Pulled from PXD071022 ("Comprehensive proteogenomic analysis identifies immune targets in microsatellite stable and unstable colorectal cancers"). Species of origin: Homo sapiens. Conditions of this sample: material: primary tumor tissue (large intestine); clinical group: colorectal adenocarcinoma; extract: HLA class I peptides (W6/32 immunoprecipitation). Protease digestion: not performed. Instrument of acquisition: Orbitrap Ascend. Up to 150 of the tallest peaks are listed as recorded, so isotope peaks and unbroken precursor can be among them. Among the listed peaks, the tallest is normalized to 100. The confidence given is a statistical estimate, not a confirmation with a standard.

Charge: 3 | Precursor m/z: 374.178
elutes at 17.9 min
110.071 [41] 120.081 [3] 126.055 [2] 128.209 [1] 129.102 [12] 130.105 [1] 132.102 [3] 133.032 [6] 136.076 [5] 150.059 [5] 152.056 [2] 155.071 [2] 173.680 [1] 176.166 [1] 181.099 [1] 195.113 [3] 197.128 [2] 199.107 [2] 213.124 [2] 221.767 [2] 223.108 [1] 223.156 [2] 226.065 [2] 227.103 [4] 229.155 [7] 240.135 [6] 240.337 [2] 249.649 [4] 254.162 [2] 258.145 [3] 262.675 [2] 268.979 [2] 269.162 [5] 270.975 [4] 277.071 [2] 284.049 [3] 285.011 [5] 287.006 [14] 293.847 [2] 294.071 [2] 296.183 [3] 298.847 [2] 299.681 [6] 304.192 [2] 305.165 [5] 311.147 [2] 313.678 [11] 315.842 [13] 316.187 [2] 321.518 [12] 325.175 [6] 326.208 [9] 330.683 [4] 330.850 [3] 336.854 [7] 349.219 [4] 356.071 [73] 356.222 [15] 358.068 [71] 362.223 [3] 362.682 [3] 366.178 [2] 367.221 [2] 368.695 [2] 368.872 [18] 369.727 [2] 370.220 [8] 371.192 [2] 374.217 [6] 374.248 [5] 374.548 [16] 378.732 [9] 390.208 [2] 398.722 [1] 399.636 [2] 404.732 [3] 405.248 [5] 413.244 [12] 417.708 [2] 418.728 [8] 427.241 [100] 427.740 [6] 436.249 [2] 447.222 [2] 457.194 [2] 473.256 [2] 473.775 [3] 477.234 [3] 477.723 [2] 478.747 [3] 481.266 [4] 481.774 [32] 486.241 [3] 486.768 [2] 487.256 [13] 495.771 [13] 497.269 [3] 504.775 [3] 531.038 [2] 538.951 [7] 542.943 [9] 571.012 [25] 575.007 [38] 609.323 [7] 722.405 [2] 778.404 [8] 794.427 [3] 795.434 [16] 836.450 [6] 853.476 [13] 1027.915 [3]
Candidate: KEKEPEETM
Match probability: 80%
Other candidates: none of these 20%
Measured neutral mass: 1119.512 Da
Assignments:
ion	m/z
y1	150.059
b2	258.145
b6^2	371.192
b8^2	486.241
b2-H2O	240.135
b4-H2O	497.269
b6-NH3^2	362.682
b8-H2O^2	477.234
b8-NH3^2	477.723